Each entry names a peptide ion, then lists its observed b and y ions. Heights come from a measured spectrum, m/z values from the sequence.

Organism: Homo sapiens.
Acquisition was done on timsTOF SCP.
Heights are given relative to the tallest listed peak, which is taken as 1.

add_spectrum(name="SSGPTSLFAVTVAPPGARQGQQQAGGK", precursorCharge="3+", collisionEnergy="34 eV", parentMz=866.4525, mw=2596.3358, peaks=[(630.309,0.972,"b7"),(641.834,0.769,"y13(2+)"),(690.361,0.935,"y14(2+)"),(775.413,1.000,"y16(2+)"),(848.415,0.370,"b9"),(875.471,0.917,"y18(2+)"),(910.990,0.871,"y19(2+)"),(984.524,0.907,"y20(2+)"),(1315.689,0.481,"b14")])

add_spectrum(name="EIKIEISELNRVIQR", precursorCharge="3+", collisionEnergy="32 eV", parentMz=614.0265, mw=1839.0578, peaks=[(371.229,0.648,"b3"),(449.783,0.531,"y7(2+)"),(484.313,0.621,"b4"),(528.303,0.814,"b9(2+)"),(557.820,0.545,"y9(2+)"),(585.324,0.676,"b10(2+)"),(614.362,1.000,"y10(2+)"),(678.883,0.973,"y11(2+)"),(735.425,0.627,"y12(2+)"),(799.473,0.683,"y13(2+)"),(898.558,0.552,"y7")])

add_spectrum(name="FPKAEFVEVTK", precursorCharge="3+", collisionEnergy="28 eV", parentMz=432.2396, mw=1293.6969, peaks=[(248.160,0.492,"y2"),(347.229,0.605,"y3"),(373.223,0.629,"b3"),(426.229,0.298,"y7(2+)"),(444.261,0.081,"b4"),(476.271,0.702,"y4"),(525.795,0.734,"y9(2+)"),(573.303,0.839,"b5"),(574.322,0.887,"y10(2+)"),(575.340,0.460,"y5"),(720.372,1.000,"b6"),(922.488,0.484,"y8"),(1050.583,0.524,"y9")])

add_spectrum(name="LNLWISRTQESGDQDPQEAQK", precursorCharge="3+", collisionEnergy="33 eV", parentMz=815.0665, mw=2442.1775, peaks=[(228.134,0.282,"b2"),(341.218,0.493,"b3"),(346.208,0.338,"y3"),(475.251,0.371,"y4"),(527.298,0.620,"b4"),(529.741,0.362,"y9(2+)"),(603.310,0.230,"y5"),(621.336,0.427,"b10(2+)"),(640.382,0.117,"b5"),(700.362,1.000,"y6"),(814.905,0.441,"b14(2+)"),(815.389,0.578,"y7"),(872.418,0.451,"b15(2+)"),(883.515,0.277,"b7"),(902.409,0.352,"y16(2+)"),(943.448,0.578,"y8"),(958.951,0.573,"y17(2+)"),(1058.475,0.193,"y9"),(1108.533,0.052,"y19(2+)"),(1112.621,0.211,"b9"),(1115.496,0.052,"y10")])

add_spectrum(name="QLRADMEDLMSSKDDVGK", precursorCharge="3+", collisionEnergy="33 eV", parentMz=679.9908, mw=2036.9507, peaks=[(303.203,1.000,"y3"),(480.216,0.765,"b8(2+)"),(597.787,0.962,"y11(2+)"),(661.352,0.477,"y6"),(748.384,0.629,"y7"),(810.871,0.674,"b14(2+)"),(835.416,0.553,"y8"),(844.398,0.311,"b7"),(868.385,0.424,"b15(2+)"),(959.425,0.432,"b8")])

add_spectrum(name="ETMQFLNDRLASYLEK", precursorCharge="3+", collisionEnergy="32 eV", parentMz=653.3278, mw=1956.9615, peaks=[(231.098,0.889,"b2"),(389.239,0.624,"y3"),(661.359,0.957,"y11(2+)"),(734.893,1.000,"y12(2+)"),(798.923,0.966,"y13(2+)")])

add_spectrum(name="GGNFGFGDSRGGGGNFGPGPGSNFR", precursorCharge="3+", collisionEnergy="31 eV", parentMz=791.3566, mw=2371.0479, peaks=[(322.187,0.531,"y2"),(339.172,1.000,"y6(2+)"),(376.162,0.923,"b4"),(416.209,0.644,"y8(2+)"),(433.183,0.545,"b5"),(444.720,0.881,"y9(2+)"),(677.337,0.413,"y6"),(742.819,0.734,"b16(2+)"),(831.411,0.441,"y8"),(888.432,0.518,"y9"),(896.893,0.797,"b20(2+)"),(896.909,0.965,"y19(2+)"),(998.954,0.636,"y21(2+)"),(1072.488,0.301,"y22(2+)")])

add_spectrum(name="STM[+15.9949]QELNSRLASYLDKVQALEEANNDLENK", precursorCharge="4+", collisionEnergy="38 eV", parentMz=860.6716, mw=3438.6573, peaks=[(336.122,0.949,"b3"),(366.680,0.912,"y6(2+)"),(390.198,0.213,"y3"),(423.701,0.735,"y7(2+)"),(459.220,0.691,"y8(2+)"),(464.181,0.302,"b4"),(523.741,0.765,"y9(2+)"),(588.788,0.926,"b10(2+)"),(593.224,0.265,"b5"),(618.309,0.978,"y5"),(624.306,1.000,"b11(2+)"),(706.308,0.596,"b6"),(732.352,0.478,"y6"),(744.352,0.581,"y13(2+)"),(749.354,0.632,"b13(2+)"),(846.395,0.596,"y7"),(857.934,0.213,"y15(2+)"),(917.432,0.500,"y8"),(1046.475,0.346,"y9"),(1132.556,0.191,"y20(2+)")])